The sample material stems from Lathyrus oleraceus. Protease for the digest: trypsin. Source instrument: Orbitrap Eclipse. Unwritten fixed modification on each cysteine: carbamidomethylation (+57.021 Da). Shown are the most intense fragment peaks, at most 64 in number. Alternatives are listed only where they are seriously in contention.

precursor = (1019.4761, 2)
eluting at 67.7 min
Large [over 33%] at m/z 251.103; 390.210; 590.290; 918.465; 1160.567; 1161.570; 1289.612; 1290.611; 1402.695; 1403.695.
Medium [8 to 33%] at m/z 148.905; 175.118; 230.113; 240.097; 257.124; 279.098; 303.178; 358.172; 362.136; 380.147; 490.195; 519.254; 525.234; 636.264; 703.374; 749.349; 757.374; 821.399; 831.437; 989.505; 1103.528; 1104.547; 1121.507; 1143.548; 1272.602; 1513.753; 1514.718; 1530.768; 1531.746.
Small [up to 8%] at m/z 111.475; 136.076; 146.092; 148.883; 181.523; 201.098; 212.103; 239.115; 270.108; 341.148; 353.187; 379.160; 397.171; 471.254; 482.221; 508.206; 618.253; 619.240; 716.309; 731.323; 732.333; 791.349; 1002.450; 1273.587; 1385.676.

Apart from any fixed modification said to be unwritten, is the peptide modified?
No modification to report.

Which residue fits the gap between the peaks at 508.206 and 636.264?
A difference of 128.058 is observed; it matches glutamine (Q), residue mass 128.059.

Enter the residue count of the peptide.
Number of residues: 18.

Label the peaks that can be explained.
175.118 -> y1, 303.178 -> y2, 390.210 -> y3, 519.254 -> y4, 590.290 -> y5, 703.374 -> y6, 831.437 -> y7, 918.465 -> y8, 989.505 -> y9, 1160.567 -> y11, 1289.612 -> y12, 1402.695 -> y13, 1530.768 -> y14, 279.098 -> b2, 380.147 -> b3, 508.206 -> b4, 636.264 -> b5, 749.349 -> b6, 1143.548 -> y11-NH3, 1385.676 -> y13-NH3, 757.374 -> y14-NH3^2, 821.399 -> y15-NH3^2, 362.136 -> b3-H2O, 490.195 -> b4-H2O, 618.253 -> b5-H2O, 619.240 -> b5-NH3, 251.103 -> a2, 212.103 -> int. TQ-H2O, 230.113 -> int. TQ, 257.124 -> int. QQ, 358.172 -> int. TQQ, 471.254 -> int. TQQL, 136.076 -> imm. Y, 1161.570 -> y11 M+1, 1290.611 -> y12 M+1

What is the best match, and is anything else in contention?
DYTQQLEGNASQIAESQR
Probability correct: 0.99

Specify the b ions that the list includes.
b2, b3, b4, b5 and b6.

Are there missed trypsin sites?
No, none.

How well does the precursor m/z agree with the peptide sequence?
The m/z calculates to 1019.4772, so the error is -1.1 ppm.